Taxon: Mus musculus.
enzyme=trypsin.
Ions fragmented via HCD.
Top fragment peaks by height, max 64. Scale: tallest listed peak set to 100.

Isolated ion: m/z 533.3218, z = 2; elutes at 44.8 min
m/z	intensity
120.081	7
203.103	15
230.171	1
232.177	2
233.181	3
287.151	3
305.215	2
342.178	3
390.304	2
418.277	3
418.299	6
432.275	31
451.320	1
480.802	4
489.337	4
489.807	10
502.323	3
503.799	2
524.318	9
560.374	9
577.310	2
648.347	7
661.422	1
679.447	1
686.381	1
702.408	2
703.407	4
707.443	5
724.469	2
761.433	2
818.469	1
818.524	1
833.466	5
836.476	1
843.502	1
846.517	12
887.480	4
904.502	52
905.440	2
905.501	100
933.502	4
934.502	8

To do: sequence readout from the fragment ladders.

Neutral precursor mass: 1064.629 Da, from m/z 533.3218 at charge 2+.

y ladder, read from the C-terminal end, beginning with water plus a proton (19.018):
y2 203.103: +184.085 = possibly P + S
y? 577.310: +374.207 = residues not identified by this step
y? 648.347: +71.037 = A
Taking the last y ion from MH+ leaves 417.29 = L/I with the terminal +304.21

Reading from the N-terminal end, the b series starts at a proton (1.007):
b1 418.299: +417.292 = L/I with the terminal +304.21
b2 489.337: +71.038 = A
b3 560.374: +71.037 = A
b4 707.443: +147.069 = F
How far from the last b ion to MH+ minus water? 340.18 = residues not identified by this step

From b 707.443, y 203.103 and the neutral mass: 156.10 = R

These steps get as far as (+304.21)-LAAFR<184.085>, leaving the gaps open. I and L are not distinguished.

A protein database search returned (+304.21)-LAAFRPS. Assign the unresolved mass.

184.085: PS, 184.085 by calculation
Whole peptide: calculated 1064.630 Da, measured 1064.629.

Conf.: 0.99
Assignments:
120.08	Imm-F
203.10	y_2+
305.22	tag ion
342.18	y_3-NH3+
390.30	a_1+
418.30	b_1+
432.28	b_5++
480.80	b_6++
489.34	b_2+
524.32	parent-H2O++
560.37	b_3+
577.31	y_5+
648.35	y_6+
679.45	a_4+
707.44	b_4+
846.52	b_5-NH3+